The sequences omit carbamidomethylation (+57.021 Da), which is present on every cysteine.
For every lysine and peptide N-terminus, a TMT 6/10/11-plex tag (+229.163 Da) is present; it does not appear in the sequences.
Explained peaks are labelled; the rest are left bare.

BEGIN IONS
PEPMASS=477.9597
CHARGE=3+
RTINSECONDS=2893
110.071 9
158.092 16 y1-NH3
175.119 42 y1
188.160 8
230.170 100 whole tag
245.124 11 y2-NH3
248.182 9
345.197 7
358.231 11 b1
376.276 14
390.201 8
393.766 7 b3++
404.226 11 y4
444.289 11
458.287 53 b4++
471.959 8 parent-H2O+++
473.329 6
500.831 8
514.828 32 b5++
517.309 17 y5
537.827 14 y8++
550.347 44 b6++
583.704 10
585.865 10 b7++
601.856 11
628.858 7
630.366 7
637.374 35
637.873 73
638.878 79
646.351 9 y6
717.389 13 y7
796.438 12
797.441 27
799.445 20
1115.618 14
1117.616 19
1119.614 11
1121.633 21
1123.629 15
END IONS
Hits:
1) QKAEIAASR: 99%
Mods: only the fixed ones | Monoisotopic mass: 1430.8611 Da | Mass error: -2.7 ppm | Matched intensity: 47% | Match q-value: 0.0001 | Order taken from the database: none

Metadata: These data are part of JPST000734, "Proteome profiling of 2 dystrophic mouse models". Taxonomy: Mus musculus. Sample details: strain: C57BL/6 background; material: tibialis anterior muscle; health: mixed: healthy and Duchenne muscular dystrophy models; time: 16 weeks of age; multiplexed genotypes: wild type, mdx, mdx52 (3 mice each). Proteins were proteolysed with trypsin. Acquisition: HCD on Q Exactive.